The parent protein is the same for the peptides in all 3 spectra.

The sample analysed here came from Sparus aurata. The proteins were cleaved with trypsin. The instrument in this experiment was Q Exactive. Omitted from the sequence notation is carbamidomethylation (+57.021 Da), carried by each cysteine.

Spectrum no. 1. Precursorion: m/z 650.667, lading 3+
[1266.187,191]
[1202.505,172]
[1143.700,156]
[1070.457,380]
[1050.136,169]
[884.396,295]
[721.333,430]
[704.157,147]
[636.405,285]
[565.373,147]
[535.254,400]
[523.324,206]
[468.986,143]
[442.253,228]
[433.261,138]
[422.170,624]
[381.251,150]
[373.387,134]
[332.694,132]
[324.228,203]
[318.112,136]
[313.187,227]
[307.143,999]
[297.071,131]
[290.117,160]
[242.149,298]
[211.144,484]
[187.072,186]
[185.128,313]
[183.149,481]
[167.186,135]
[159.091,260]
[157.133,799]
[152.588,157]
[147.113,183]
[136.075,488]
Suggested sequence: AIGALPLLMGEYWIDCK (high)
Marked peaks: 307.143 -> y2+, 157.133 -> a2+, 422.170 -> y3+, 136.075 -> imm(Y), 211.144 -> internal LP, 183.149 -> internal LP-CO, 721.333 -> y5+, 535.254 -> y4+, 1070.457 -> y8+, 185.128 -> b2+, 242.149 -> b3+, 884.396 -> y6+, 636.405 -> b7+, 159.091 -> imm(W), 313.187 -> b4+, 523.324 -> b6+, 324.228 -> internal LPL, 187.072 -> internal GE, 147.113 -> y1+, 290.117 -> y2-NH3+, 318.112 -> internal MGE

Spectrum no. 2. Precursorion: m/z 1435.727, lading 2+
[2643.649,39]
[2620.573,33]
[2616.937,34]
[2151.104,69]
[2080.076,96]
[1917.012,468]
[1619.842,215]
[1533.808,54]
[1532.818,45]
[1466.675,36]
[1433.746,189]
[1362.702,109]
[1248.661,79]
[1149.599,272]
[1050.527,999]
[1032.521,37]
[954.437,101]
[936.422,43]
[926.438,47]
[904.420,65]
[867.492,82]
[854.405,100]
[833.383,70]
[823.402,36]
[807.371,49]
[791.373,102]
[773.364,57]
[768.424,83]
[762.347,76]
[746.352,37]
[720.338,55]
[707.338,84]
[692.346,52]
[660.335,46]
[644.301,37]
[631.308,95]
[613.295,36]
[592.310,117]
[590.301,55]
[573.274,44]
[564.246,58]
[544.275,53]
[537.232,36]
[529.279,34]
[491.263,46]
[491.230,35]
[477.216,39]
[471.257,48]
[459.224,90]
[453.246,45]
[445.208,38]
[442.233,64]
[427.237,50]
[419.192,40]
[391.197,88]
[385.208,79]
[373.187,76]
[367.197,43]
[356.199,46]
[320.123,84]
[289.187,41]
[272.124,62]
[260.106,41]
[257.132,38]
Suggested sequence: FDGVLGMAYPSISVANVVPVFDTAMAAK (high)
Marked peaks: 1050.527 -> y10+, 1917.012 -> y19+, 1149.599 -> y11+, 1619.842 -> y16+, 1433.746 -> y14+, 592.310 -> y6+, 1362.702 -> y13+, 791.373 -> b8+, 954.437 -> b9+, 854.405 -> y8+, 2080.076 -> y20+, 631.308 -> internal PVFDTA, 459.224 -> internal PVFD, 391.197 -> a4+, 320.123 -> b3+, 707.338 -> y7+, 1248.661 -> y12+, 385.208 -> internal DGVL, 373.187 -> internal LGMA, 2151.104 -> y21+, 272.124 -> internal DGV, 773.364 -> b8-H2O+, 720.338 -> b7+, 692.346 -> a7+, 926.438 -> a9+, 491.263 -> y5+, 1532.818 -> y15+, 936.422 -> b9-H2O+, 289.187 -> y3+, 260.106 -> internal GMA, 419.192 -> b4+, 1032.521 -> y10-H2O+

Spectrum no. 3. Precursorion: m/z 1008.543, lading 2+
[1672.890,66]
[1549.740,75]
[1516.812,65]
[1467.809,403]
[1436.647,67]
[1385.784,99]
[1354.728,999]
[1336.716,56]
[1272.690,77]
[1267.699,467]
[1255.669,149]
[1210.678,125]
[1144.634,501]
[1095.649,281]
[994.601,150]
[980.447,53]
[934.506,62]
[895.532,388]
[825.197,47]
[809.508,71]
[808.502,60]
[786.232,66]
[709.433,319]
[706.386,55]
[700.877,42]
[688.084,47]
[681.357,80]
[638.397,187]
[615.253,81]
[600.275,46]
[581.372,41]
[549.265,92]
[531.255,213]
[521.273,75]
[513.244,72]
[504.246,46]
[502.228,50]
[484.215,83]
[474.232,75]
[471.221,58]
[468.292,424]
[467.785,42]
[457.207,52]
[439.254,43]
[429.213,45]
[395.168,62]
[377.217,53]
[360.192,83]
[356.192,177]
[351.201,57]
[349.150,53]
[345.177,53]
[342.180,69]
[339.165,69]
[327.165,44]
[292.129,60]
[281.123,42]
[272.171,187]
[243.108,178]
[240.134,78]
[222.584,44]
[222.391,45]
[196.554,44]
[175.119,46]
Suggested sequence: GSLSGFISGDTVSVAGLPVPR (high)
Marked peaks: 1354.728 -> y14+, 1267.699 -> y13+, 468.292 -> y4+, 1467.809 -> y15+, 895.532 -> y9+, 709.433 -> y7+, 1095.649 -> y11+, 531.255 -> b6-H2O+, 272.171 -> y2+, 638.397 -> y6+, 994.601 -> y10+, 1210.678 -> y12+, 549.265 -> b6+, 240.134 -> b3-H2O+, 521.273 -> a6+, 808.502 -> y8+, 292.129 -> internal SGF, 1336.716 -> y14-H2O+, 345.177 -> b4+, 175.119 -> y1+, 327.165 -> b4-H2O+, 581.372 -> y5+

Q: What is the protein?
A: Cathepsin D-like (napsa, A0A671WI31).

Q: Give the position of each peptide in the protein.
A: GSLSGFISGDTVSVAGLPVPR (143-163), FDGVLGMAYPSISVANVVPVFDTAMAAK (182-209), AIGALPLLMGEYWIDCK (301-317).

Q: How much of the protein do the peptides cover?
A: The peptides include 66 of the 397 residues of the protein (17%).